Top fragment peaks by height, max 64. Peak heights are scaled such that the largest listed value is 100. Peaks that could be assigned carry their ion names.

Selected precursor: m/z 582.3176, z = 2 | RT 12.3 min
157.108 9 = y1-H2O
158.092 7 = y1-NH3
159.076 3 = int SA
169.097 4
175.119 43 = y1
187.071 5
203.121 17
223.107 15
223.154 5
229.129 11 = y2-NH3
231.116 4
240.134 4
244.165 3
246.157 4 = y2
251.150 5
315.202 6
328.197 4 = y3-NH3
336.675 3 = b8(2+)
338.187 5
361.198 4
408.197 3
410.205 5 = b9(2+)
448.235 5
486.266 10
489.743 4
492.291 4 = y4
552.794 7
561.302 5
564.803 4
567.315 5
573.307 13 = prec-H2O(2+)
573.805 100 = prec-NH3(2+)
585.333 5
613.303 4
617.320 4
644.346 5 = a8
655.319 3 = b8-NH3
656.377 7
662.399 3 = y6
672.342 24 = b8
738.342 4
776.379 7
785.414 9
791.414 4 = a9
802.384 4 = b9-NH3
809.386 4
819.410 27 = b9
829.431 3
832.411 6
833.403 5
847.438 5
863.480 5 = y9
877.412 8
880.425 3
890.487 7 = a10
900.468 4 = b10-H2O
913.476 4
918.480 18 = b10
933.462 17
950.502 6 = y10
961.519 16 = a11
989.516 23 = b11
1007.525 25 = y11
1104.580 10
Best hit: RGSGGSAVFVAR
Confidence in the match: very high
PTMs: none
Error: -0.0 ppm
Bond coverage: 8 of 11
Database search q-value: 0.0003
Observed mass: 1162.621 Da
Order not shown by the fragments: G4-S6, A7-V8

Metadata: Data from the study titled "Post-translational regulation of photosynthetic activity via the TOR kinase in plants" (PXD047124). The sample was sourced from Nicotiana benthamiana. Sample details: material: leaf; treatment: vehicle (DMSO). Protein digestion was performed with trypsin. Fragment spectra were generated by HCD and measured on Q Exactive.